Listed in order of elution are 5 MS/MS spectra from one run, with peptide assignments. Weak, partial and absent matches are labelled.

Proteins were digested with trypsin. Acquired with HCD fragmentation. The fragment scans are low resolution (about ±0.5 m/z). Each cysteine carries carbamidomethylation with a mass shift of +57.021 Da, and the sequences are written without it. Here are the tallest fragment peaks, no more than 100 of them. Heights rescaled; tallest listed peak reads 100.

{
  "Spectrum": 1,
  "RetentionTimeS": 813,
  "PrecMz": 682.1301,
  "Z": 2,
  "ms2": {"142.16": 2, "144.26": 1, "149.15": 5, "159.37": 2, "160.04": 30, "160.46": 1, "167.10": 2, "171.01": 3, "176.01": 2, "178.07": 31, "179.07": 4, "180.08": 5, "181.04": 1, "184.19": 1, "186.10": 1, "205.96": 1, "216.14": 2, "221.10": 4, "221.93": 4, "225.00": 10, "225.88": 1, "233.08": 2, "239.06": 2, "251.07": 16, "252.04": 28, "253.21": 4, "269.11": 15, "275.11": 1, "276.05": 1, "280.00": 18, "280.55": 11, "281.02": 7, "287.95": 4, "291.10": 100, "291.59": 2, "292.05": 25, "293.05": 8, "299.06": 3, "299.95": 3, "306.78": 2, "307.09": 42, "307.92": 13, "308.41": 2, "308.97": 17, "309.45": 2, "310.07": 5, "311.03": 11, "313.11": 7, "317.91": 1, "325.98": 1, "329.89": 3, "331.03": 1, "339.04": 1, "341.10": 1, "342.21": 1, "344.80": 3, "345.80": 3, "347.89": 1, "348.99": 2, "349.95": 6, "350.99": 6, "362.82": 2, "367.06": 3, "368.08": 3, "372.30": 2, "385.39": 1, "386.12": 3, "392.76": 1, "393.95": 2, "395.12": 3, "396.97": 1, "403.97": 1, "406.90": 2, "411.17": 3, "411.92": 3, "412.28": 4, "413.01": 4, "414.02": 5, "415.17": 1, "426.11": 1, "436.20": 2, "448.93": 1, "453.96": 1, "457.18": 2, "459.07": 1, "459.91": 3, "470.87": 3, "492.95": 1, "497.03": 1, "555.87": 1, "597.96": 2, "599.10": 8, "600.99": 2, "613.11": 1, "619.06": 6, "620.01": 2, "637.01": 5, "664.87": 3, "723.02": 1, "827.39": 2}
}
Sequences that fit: no reliable match

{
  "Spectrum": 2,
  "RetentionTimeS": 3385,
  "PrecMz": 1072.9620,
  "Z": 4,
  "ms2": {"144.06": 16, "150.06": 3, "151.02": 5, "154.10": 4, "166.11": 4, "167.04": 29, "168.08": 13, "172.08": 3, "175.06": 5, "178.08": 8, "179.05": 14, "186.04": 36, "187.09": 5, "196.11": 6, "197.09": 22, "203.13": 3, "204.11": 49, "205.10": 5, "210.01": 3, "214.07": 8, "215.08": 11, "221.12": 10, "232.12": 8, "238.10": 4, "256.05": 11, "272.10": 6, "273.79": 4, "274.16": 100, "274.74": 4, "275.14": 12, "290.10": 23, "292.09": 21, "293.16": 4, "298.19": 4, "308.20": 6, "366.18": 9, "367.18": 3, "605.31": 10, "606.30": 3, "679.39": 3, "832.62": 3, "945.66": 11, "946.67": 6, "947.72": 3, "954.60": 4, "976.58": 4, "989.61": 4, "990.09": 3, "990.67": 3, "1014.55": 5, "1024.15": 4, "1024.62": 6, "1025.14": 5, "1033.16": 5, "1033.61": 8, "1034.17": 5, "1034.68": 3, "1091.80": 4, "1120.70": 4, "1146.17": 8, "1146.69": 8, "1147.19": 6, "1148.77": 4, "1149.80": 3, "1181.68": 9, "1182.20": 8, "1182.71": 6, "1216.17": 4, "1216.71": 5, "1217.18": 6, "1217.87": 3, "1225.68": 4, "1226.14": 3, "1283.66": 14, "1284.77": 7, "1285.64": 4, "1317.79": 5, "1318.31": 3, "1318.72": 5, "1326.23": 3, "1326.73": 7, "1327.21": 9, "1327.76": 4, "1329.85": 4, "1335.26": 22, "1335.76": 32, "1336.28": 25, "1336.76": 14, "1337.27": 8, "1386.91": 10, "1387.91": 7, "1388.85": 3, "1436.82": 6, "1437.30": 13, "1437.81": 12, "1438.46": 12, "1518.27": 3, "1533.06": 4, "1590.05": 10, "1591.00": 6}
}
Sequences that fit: not identified

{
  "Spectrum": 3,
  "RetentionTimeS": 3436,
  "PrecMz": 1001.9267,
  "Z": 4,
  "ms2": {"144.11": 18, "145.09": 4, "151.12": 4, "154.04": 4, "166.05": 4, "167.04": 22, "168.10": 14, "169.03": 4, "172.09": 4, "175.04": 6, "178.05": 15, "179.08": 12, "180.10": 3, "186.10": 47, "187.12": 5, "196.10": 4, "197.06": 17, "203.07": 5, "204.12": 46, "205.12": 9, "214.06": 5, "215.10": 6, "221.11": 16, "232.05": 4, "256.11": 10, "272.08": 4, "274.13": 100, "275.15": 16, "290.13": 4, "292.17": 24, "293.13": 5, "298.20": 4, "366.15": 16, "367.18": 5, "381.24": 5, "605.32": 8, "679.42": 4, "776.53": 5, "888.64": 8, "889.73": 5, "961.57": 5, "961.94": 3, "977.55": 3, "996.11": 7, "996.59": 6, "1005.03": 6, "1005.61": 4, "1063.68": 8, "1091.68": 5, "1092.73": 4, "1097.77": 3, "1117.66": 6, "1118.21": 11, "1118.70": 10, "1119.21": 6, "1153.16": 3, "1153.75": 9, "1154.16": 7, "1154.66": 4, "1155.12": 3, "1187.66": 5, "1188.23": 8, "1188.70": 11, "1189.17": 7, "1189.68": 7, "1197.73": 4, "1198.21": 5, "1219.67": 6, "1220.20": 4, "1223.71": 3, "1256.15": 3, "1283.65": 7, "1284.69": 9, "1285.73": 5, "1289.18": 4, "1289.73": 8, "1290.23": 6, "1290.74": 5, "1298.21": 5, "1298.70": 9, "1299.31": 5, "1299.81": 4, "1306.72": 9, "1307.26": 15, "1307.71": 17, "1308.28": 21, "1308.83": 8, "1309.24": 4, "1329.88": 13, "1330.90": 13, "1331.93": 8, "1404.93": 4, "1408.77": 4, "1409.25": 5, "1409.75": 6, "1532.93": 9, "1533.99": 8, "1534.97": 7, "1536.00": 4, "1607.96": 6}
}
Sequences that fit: not identified

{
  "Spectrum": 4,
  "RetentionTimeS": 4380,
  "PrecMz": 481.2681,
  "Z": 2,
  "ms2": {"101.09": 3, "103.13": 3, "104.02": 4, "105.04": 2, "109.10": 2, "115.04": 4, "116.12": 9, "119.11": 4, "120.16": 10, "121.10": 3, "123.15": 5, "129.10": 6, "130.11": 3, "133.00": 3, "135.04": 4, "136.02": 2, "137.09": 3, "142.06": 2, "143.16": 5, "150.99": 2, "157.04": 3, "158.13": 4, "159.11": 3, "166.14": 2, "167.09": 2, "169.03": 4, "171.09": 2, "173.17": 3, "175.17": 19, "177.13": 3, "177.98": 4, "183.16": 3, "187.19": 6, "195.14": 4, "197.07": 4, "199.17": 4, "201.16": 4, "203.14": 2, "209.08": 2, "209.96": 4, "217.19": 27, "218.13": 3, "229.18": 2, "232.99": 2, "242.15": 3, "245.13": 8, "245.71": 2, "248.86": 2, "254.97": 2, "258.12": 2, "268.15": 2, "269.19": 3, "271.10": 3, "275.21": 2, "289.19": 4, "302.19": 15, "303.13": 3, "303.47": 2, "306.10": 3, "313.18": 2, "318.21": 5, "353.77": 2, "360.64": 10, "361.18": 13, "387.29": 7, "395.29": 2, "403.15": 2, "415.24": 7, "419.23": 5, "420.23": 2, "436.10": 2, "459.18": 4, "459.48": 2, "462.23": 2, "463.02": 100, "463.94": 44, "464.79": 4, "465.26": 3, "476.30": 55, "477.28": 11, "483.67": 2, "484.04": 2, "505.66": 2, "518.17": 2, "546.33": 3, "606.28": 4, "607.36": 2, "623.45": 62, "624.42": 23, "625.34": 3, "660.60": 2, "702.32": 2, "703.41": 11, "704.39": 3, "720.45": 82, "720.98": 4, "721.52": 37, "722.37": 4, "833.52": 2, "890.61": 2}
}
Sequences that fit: {"AGLPFGLMR": 0.99}
Molecular formula: C44H72N12O10S
Labelled peaks: a2 (101.09); imm(M) (104.02); imm(F) (120.16); b2 (129.10); y1-NH3 (158.13); y1 (175.17); b3 (242.15); y2-NH3 (289.19); y2 (306.10); y6 2+ (361.18); y3 (419.23); y4 (476.30); y4 isotope (477.28); y5 (623.45); y5 isotope (624.42); y6-NH3 (703.41); y6-NH3 isotope (704.39); y6 (720.45); y7 (833.52); y8 (890.61)

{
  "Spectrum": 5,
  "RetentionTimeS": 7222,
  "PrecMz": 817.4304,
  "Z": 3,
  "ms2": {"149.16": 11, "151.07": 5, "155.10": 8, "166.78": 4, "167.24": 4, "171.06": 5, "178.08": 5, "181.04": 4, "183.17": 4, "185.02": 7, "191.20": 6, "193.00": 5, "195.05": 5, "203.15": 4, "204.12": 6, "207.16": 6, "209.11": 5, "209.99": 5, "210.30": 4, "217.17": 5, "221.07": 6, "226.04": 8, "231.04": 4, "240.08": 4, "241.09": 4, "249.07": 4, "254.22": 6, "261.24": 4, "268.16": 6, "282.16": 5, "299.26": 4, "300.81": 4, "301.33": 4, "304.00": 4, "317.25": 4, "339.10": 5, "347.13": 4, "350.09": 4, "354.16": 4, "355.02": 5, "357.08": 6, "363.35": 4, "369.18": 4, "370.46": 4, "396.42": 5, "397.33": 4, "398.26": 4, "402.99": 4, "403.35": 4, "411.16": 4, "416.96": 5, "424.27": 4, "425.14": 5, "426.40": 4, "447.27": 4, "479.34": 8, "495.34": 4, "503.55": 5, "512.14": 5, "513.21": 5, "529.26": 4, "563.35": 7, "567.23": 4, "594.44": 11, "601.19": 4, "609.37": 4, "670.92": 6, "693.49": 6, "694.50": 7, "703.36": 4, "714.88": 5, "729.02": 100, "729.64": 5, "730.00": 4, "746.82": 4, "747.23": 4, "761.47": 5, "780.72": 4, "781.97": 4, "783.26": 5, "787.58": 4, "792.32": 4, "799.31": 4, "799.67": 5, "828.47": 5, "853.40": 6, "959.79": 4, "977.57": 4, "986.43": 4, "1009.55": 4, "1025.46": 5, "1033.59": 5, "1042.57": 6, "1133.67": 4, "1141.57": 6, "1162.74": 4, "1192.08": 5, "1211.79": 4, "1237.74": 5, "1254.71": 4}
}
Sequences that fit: unknown